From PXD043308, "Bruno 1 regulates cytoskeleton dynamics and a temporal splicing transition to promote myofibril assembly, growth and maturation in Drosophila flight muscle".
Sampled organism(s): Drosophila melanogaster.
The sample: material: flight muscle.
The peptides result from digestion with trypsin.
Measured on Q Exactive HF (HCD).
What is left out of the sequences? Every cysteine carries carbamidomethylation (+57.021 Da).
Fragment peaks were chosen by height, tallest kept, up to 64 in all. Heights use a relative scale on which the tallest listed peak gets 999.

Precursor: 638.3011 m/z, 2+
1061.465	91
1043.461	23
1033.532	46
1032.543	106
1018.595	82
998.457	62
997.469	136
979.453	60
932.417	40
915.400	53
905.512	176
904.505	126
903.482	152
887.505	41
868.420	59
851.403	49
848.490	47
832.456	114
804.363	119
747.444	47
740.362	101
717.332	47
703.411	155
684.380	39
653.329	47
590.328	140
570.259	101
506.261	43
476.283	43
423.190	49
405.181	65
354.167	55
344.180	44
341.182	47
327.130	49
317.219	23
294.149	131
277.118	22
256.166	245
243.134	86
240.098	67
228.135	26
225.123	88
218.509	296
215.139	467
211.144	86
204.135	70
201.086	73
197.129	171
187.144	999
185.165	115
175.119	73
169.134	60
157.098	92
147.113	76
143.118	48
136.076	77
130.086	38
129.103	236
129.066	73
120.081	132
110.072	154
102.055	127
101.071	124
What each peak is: 147.11: y1 +K, 294.15: y2 +M(ox), 423.19: y3 +E, 570.26: y4 +F, 717.33: y5 +F, 804.36: y6 +S, 932.42: y7 +Q, 1061.47: y8 +E, 215.14: b2 +TL, 344.18: b3 +E, 129.10: y1-H2O, 130.09: y1-NH3, 277.12: y2-NH3, 405.18: y3-H2O, 506.26: y4-CH4SO, 653.33: y5-CH4SO, 740.36: y6-CH4SO, 868.42: y7-CH4SO, 915.40: y7-NH3, 997.47: y8-CH4SO, 1043.46: y8-H2O, 197.13: b2-H2O, 187.14: a2, 101.07: immonium Q, 102.06: immonium E, 120.08: immonium F
Sequences that fit:
#1 TLEQSFFEM(ox)K: 0.99
Modifications: oxidation on M9
Chemical formula: C57H86N12O19S
Calculated mass: 1274.5853 Da
Precursor mass error: +1.8 ppm
Matched intensity: 51%
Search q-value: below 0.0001
From protein: Carnitine O-Acetyl-Transferase, isoform A (CRAT, Q9VI16)
Residues: 639-648
Species: Drosophila melanogaster
Measured neutral mass: 1274.588 Da
Order taken from the database: T1-L2